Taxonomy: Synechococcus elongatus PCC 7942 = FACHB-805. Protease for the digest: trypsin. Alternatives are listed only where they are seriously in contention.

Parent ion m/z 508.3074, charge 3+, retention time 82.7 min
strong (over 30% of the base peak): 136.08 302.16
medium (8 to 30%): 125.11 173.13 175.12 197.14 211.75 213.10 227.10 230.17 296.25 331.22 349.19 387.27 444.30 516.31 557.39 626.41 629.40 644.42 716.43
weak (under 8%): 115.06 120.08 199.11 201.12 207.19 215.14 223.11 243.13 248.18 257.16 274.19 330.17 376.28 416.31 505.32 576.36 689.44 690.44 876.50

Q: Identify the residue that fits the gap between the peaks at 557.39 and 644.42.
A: The gap equals 87.03 and corresponds to serine (S), which has a residue mass of 87.03.

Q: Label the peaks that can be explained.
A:
  136.08 imm(Y)
  444.30 b2
  516.31 y4
  644.42 b4
  557.39 b3
  716.43 y6
  175.12 y1
  626.41 b4-H2O
  230.17 tag ion
  331.22 b1
  387.27 y3
  629.40 y5
  173.13 int LS-CO
  243.13 int LE
  257.16 y2-NH3
  876.50 b6-H2O
  330.17 int SLE
  274.19 y2
  201.12 int LS
  215.14 int LE-CO
  416.31 a2

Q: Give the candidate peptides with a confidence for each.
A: [TMT6plex]-TLLSYSLELVR
Estimated probability: 99%